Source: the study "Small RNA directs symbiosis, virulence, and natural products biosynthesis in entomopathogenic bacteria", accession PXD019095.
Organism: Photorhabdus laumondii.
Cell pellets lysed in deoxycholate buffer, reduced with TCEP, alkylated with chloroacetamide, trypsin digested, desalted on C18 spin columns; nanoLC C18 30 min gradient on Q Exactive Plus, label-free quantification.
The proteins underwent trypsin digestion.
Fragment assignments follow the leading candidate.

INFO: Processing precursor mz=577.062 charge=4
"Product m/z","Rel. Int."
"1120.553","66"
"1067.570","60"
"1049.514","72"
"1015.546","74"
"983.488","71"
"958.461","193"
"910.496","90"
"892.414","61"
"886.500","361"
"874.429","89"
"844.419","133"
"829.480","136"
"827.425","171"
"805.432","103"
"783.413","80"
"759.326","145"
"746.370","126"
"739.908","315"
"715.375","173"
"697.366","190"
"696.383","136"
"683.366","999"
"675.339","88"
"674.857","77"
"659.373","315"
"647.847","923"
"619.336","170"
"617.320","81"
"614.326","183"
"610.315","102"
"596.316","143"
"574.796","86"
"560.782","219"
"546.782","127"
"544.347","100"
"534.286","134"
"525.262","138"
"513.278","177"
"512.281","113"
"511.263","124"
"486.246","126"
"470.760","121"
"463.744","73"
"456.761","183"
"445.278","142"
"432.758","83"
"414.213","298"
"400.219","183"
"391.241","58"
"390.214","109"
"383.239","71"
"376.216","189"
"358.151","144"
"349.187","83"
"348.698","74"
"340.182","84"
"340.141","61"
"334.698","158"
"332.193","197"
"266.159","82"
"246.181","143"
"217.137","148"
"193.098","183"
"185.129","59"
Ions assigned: LA internal at 185.13, a2 at 193.10, y2 at 246.18, HK internal at 266.16, b3-H2O at 340.14, b6-NH3^2+ at 340.18, b6^2+ at 348.70, b3 at 358.15, y3 at 383.24, b7^2+ at 414.21, b8^2+ at 470.76, b4 at 486.25, y4 at 512.28, y9^2+ at 534.29, y11^2+ at 619.34, y12^2+ at 647.85, y13-NH3^2+ at 674.86, y13^2+ at 683.37, b6 at 696.38, y14^2+ at 739.91, y6 at 783.41, y15^2+ at 805.43, b7 at 827.43, y17^2+ at 910.50, y9 at 1067.57
Top candidate: GYHKPIMLAGGIGNIRDEHVK
Assignment confidence: 99%
Mods: none; Monoisotopic mass: 2304.2161 Da; Share of listed intensity explained: 47%; Bonds covered: 12 of 20; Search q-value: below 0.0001; Source protein: Phosphoribosylformylglycinamidine synthase (purL, Q7N1Z4); Position in protein: 405-425; Order not fixed by the main ion series: G1-H3, P5-I6, G11-I12, G13-I15, R16-D17, V20-K21